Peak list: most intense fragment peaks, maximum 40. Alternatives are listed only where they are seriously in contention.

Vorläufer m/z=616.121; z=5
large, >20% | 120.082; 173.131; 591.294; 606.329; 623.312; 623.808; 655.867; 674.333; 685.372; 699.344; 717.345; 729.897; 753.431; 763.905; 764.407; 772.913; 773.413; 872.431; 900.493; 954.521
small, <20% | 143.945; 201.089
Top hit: HEELKKLGFEVFSVSTDTEFAHLAWR, probability 0.60
Measured neutral mass: 3075.569 Da
Annotation: 717.345 is y12++, 120.082 is Imm-F, 773.413 is b13++ isotope, 623.808 is y10++ isotope, 623.312 is y10++, 772.913 is b13++, 764.407 is b13-NH3++, 655.867 is b11++, 900.493 is y7, 606.329 is b10++, 763.905 is b13-H2O++, 753.431 is y6

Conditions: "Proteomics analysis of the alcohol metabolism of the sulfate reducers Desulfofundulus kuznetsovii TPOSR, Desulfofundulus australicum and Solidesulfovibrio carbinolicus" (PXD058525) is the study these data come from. The sample: material: cells; genotype: wild type; treatment: electron donor: ethanol; dose: 20 mM; medium: sulfate basal medium with cobalt and vitamin B12; time: mid-exponential phase. Digestion protease: trypsin. These are HCD spectra acquired on Orbitrap Exploris 480.